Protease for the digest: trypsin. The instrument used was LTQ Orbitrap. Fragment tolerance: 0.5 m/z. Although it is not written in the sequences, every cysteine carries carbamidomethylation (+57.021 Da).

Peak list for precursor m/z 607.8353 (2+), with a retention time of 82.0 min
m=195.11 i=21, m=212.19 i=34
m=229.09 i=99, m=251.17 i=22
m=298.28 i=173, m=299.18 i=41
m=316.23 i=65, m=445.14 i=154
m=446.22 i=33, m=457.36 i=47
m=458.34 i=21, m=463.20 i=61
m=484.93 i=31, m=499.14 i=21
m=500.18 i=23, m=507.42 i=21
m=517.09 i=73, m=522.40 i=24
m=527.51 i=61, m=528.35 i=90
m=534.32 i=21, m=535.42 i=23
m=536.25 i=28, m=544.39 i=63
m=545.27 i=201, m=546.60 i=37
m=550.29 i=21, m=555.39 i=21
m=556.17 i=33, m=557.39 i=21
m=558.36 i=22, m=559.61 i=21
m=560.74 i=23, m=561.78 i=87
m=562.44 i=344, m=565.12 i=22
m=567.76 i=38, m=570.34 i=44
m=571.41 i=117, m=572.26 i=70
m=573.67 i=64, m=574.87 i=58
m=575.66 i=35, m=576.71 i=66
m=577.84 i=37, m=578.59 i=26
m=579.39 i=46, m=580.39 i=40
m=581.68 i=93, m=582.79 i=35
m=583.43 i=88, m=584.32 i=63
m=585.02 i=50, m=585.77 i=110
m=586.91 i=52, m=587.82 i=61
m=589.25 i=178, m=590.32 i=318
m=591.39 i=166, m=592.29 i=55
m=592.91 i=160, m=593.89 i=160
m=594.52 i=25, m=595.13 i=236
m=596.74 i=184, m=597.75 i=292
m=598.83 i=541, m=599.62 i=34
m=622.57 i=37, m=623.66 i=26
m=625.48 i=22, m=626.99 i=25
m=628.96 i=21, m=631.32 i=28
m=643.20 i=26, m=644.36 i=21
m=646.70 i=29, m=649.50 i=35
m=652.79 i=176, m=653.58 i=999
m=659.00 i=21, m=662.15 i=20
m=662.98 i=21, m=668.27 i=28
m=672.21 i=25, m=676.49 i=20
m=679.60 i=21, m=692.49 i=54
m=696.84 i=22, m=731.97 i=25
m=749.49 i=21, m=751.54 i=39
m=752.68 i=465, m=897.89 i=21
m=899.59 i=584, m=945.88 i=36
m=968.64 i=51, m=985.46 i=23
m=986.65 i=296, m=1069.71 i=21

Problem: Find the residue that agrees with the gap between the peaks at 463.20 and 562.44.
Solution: The spacing comes out at 99.24. That corresponds to valine (V), residue mass 99.07.

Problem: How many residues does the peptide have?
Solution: It contains 10 residues.

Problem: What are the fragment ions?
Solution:
b2-NH3: 212.19
b2: 229.09
b3-H2O: 298.28
b3: 316.23
b4-H2O: 445.14
y3: 457.36
b4: 463.20
b5-H2O: 544.39
b5-NH3: 545.27
b5: 562.44
parent-H2O++: 598.83
y5: 653.58
y6: 752.68
y7: 899.59
y8-H2O: 968.64
y8: 986.65

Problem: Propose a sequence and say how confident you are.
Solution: NNSFVPVYLR[+6.0201] (near certain, 99%)